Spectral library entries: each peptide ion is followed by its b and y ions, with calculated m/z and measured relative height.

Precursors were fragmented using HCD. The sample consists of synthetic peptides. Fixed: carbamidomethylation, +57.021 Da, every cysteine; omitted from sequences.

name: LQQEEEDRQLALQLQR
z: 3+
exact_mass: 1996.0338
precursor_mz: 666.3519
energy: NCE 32
m_z: [175.119, 242.150, 303.178, 370.208, 416.262, 544.320, 563.346, 620.860, 657.404, 685.381, 728.441, 749.902, 814.424, 841.525, 878.453, 942.482, 969.584, 1028.464]
RelativeIntensity: [8, 26, 2, 3, 7, 9, 21, 10, 12, 13, 13, 21, 35, 4, 100, 9, 3, 2]
ion: ["y1+", "b2+", "y2+", "b3+", "y3+", "y4+", "y9++", "y10++", "y5+", "y11++", "y6+", "y12++", "y13++", "y7+", "y14++", "y15++", "y8+", "b8+"]

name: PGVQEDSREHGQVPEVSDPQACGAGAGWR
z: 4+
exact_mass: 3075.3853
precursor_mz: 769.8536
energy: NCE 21
m_z: [175.119, 361.198, 417.687, 418.220, 453.206, 489.257, 517.235, 546.278, 549.257, 565.762, 582.280, 611.290, 617.315, 623.275, 626.278, 649.633, 660.800, 674.337, 681.984, 710.334, 724.670, 748.349, 801.693, 820.700, 823.382, 829.373, 834.368, 844.379, 863.386, 872.916, 887.065, 905.405, 906.072, 916.432, 973.946, 1022.472, 1033.463, 1086.501, 1122.020, 1130.516, 1419.661]
RelativeIntensity: [3, 2, 12, 8, 9, 5, 1, 28, 1, 74, 3, 1, 9, 4, 2, 21, 3, 40, 7, 16, 32, 33, 7, 6, 7, 1, 42, 7, 4, 14, 2, 33, 1, 11, 100, 4, 3, 15, 15, 5, 2]
ion: ["y1+", "y2+", "y8++", "y3+", "y9++", "y4+", "y10++", "y5+", "b15+++", "y11++", "b16+++", "b17+++", "y6+", "y12++", "b6+", "b18+++", "b12++", "y7+", "b19+++", "b13++", "b20+++", "b21+++", "b22+++", "b23+++", "b15++", "y16++", "y8+", "b24+++", "b25+++", "b16++", "b26+++", "y9+", "b27+++", "b17++", "b18++", "b19++", "y10+", "b20++", "b21++", "y11+", "b13+"]

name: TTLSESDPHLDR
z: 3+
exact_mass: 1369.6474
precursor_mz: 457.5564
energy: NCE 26
m_z: [175.119, 203.103, 270.648, 290.146, 319.174, 376.688, 403.230, 420.204, 484.725, 528.241, 540.289, 584.783, 635.307, 637.342, 734.320, 752.369, 839.401, 968.432, 1055.475]
RelativeIntensity: [5, 29, 10, 4, 100, 2, 12, 11, 13, 69, 7, 49, 3, 34, 1, 4, 11, 5, 6]
ion: ["y1+", "b2+", "y4++", "y2+", "y5++", "y6++", "y3+", "y7++", "y8++", "y9++", "y4+", "y10++", "y11++", "y5+", "b7+", "y6+", "y7+", "b9+", "y9+"]

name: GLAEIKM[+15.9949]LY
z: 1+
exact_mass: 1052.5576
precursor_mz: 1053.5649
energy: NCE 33
m_z: [171.113, 242.150, 295.165, 371.193, 442.201, 484.277, 570.296, 612.372, 683.380, 759.407, 812.422, 872.491, 883.459]
RelativeIntensity: [11, 32, 2, 100, 11, 37, 42, 9, 11, 31, 3, 16, 3]
ion: ["b2+", "b3+", "y2+", "b4+", "y3+", "b5+", "y4+", "b6+", "y5+", "b7+", "y6+", "b8+", "y7+"]

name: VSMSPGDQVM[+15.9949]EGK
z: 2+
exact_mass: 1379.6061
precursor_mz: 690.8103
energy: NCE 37
m_z: [147.113, 187.108, 204.134, 318.148, 333.177, 405.180, 480.212, 488.724, 532.240, 579.281, 707.339, 822.366, 879.388, 976.440, 1063.472, 1194.513, 1281.545]
RelativeIntensity: [14, 74, 75, 6, 30, 9, 59, 99, 14, 25, 17, 17, 53, 100, 22, 7, 6]
ion: ["y1+", "b2+", "y2+", "b3+", "y3+", "b4+", "y4+", "y9++", "y10++", "y5+", "y6+", "y7+", "y8+", "y9+", "y10+", "y11+", "y12+"]

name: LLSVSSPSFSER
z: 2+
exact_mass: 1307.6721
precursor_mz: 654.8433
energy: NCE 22
m_z: [175.119, 227.175, 304.162, 314.207, 361.677, 391.194, 413.276, 448.709, 498.243, 500.308, 538.262, 541.759, 587.340, 598.301, 625.294, 722.347, 809.379, 896.411, 995.479, 1082.511, 1195.595]
RelativeIntensity: [2, 66, 1, 27, 2, 4, 12, 2, 2, 11, 2, 30, 9, 9, 3, 66, 42, 100, 19, 86, 2]
ion: ["y1+", "b2+", "y2+", "b3+", "y6++", "y3+", "b4+", "y8++", "y9++", "b5+", "y4+", "y10++", "b6+", "y11++", "y5+", "y6+", "y7+", "y8+", "y9+", "y10+", "y11+"]

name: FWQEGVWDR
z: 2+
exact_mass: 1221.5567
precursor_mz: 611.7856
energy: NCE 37
m_z: [175.119, 290.146, 334.155, 462.214, 476.225, 575.294, 632.315, 761.358, 889.416, 1075.496]
RelativeIntensity: [65, 14, 32, 2, 27, 6, 67, 66, 100, 12]
ion: ["y1+", "y2+", "b2+", "b3+", "y3+", "y4+", "y5+", "y6+", "y7+", "y8+"]

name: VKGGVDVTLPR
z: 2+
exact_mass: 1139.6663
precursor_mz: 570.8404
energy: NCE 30
m_z: [175.119, 228.171, 272.172, 285.192, 342.214, 385.256, 441.282, 486.303, 521.306, 556.309, 585.372, 655.377, 700.399, 799.467, 856.489, 869.509, 913.510, 1041.605]
RelativeIntensity: [2, 13, 6, 1, 3, 2, 2, 6, 54, 3, 11, 1, 15, 3, 9, 2, 100, 1]
ion: ["y1+", "b2+", "y2+", "b3+", "b4+", "y3+", "b5+", "y4+", "y10++", "b6+", "y5+", "b7+", "y6+", "y7+", "y8+", "b9+", "y9+", "y10+"]

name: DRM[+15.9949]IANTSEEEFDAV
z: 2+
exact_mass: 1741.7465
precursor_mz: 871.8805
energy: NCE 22
m_z: [118.086, 189.123, 272.135, 304.150, 419.171, 451.219, 517.732, 532.255, 580.261, 582.253, 603.292, 646.775, 709.304, 717.335, 720.309, 777.822, 813.341, 818.383, 905.415, 925.379, 1026.426, 1034.457, 1140.469, 1163.500, 1211.506, 1292.542, 1439.611, 1554.638]
RelativeIntensity: [3, 14, 2, 10, 3, 14, 2, 18, 6, 14, 25, 41, 6, 16, 17, 100, 68, 19, 11, 5, 2, 23, 3, 21, 1, 26, 12, 6]
ion: ["y1+", "y2+", "b2+", "y3+", "b3+", "y4+", "b9++", "b4+", "y5+", "b10++", "b5+", "b11++", "y6+", "b6+", "b12++", "b13++", "b14++", "b7+", "b8+", "y8+", "y9+", "b9+", "y10+", "b10+", "y11+", "b11+", "b12+", "b13+"]

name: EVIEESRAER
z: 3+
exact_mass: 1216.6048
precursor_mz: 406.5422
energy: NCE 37
m_z: [175.119, 229.118, 266.154, 304.162, 309.670, 374.191, 375.199, 438.712, 495.254, 544.788, 876.417]
RelativeIntensity: [41, 4, 3, 7, 72, 46, 22, 100, 66, 3, 1]
ion: ["y1+", "b2+", "y4++", "y2+", "y5++", "y6++", "y3+", "y7++", "y8++", "y9++", "y7+"]